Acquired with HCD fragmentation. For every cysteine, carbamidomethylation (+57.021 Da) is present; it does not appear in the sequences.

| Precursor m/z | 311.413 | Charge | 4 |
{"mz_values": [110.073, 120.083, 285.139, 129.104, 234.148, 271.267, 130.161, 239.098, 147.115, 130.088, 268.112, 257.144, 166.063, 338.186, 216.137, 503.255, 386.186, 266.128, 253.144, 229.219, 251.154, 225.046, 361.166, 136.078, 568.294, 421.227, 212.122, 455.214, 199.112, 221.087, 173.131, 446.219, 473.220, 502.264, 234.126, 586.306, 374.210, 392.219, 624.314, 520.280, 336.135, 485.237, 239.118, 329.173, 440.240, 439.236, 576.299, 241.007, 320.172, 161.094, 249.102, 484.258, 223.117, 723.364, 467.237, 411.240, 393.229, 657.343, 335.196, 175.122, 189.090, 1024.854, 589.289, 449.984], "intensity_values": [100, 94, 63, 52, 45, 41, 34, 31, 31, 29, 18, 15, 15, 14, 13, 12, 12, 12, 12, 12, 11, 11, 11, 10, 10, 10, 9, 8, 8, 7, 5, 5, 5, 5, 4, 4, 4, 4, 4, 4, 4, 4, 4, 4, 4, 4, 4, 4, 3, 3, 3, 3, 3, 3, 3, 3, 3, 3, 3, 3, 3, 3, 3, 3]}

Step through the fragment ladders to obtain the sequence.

The 4+ precursor at m/z 311.413 corresponds to a neutral mass of 1241.623 Da.

We read the y series from the C-terminus, starting from water plus a proton (19.018):
y1 147.115: +128.097 = K
y2 234.148: +87.033 = S
y3 335.196: +101.048 = T
y4 392.219: +57.023 = G
y5 520.280: +128.061 = Q
y6 657.343: +137.063 = H
From the final y ion to the full peptide (MH+): 585.29 = unidentified residues

b ions in order from the N-terminus, measured from a proton (1.007):
b2 285.139: +284.132 = a gap consistent with F + H
b3 386.186: +101.047 = T
b4 473.220: +87.034 = S
b5 586.306: +113.086 = L/I
b6 723.364: +137.058 = H

That gives [284.132]TSLHQGTSK; these steps do not settle the rest. L stands for leucine or isoleucine, which have the same mass.

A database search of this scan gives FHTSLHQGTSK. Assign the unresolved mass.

284.132 Da is FH, whose residues add up to 284.127.
Calculated mass 1241.615 Da; observed 1241.623 Da.

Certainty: high
Annotation:
* 110.073 = imm. H
* 120.083 = imm. F
* 285.139 = b2
* 129.104 = y1-H2O
* 234.148 = y2
* 147.115 = y1
* 130.088 = y1-NH3
* 257.144 = a2
* 338.186 = internal SLH
* 216.137 = y2-H2O
* 503.255 = y5-NH3
* 386.186 = b3
* 266.128 = internal HQ
* 251.154 = internal LH
* 568.294 = b5-H2O
* 455.214 = b4-H2O
* 446.219 = b8-NH3^2
* 473.220 = b4
* 502.264 = y5-H2O
* 586.306 = b5
* 374.210 = y4-H2O
* 392.219 = y4
* 520.280 = y5
* 239.118 = internal HT
* 329.173 = y6^2
* 439.236 = internal HTSL
* 320.172 = y9^3
* 161.094 = internal TS-CO
* 723.364 = b6
* 657.343 = y6
* 335.196 = y3
* 189.090 = internal TS